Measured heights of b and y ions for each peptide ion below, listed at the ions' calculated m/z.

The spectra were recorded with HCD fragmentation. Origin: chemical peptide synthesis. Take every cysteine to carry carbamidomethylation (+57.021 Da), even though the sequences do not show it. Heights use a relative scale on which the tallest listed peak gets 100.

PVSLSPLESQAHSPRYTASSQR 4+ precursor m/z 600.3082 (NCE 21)
175.119 | 1 = y1
197.128 | 27 = b2
284.160 | 5 = b3
390.210 | 14 = y3
397.245 | 3 = b4
430.550 | 1 = y11^3
454.229 | 1 = y12^3
484.277 | 5 = b5
525.926 | 7 = y14^3
533.275 | 1 = y9^2
568.940 | 1 = y15^3
576.791 | 4 = y10^2
623.825 | 2 = b12^2
638.985 | 27 = y17^3
645.321 | 7 = y11^2
667.996 | 22 = y18^3
680.839 | 3 = y12^2
705.691 | 7 = y19^3
734.701 | 100 = y20^3
744.869 | 2 = y13^2
767.724 | 11 = y21^3
788.385 | 4 = y14^2
823.456 | 1 = b8
852.906 | 2 = y15^2

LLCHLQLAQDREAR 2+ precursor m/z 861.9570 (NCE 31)
175.119 | 44 = y1
227.175 | 7 = b2
246.156 | 98 = y2
375.199 | 27 = y3
387.206 | 11 = b3
524.265 | 32 = b4
531.300 | 100 = y4
600.328 | 7 = y10^2
637.349 | 36 = b5
646.327 | 5 = y5
668.858 | 30 = y11^2
748.873 | 35 = y12^2
765.408 | 30 = b6
774.385 | 4 = y6
774.901 | 4 = b13^2
805.415 | 15 = y13^2
845.422 | 31 = y7
878.492 | 23 = b7
949.529 | 12 = b8
958.506 | 10 = y8
1077.587 | 5 = b9
1086.565 | 9 = y9
1192.614 | 44 = b10
1199.649 | 5 = y10
1348.715 | 4 = b11
1477.758 | 31 = b12
1548.795 | 19 = b13

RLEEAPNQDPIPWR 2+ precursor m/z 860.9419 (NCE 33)
175.119 | 10 = y1
399.235 | 3 = b3
458.251 | 5 = y3
528.278 | 6 = b4
599.315 | 3 = b5
668.388 | 100 = y5
1053.496 | 81 = b9
1122.569 | 4 = y9
1193.606 | 3 = y10
1263.633 | 7 = b11
1322.649 | 2 = y11
1564.775 | 2 = y13

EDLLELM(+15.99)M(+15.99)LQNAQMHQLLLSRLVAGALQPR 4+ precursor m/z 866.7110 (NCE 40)
175.119 | 32 = y1
245.077 | 100 = b2
272.172 | 18 = y2
358.161 | 54 = b3
400.230 | 5 = y3
471.245 | 11 = b4
584.352 | 12 = y5
600.288 | 6 = b5
640.893 | 13 = y12^2
641.373 | 11 = y6
697.436 | 12 = y13^2
712.410 | 12 = y7
753.978 | 23 = y14^2
811.478 | 7 = y8
818.007 | 34 = y15^2
886.536 | 27 = y16^2
924.562 | 6 = y9
952.057 | 25 = y17^2
1016.086 | 23 = y18^2
1051.604 | 24 = y19^2
1108.626 | 26 = y20^2
1172.655 | 20 = y21^2
1229.197 | 12 = y22^2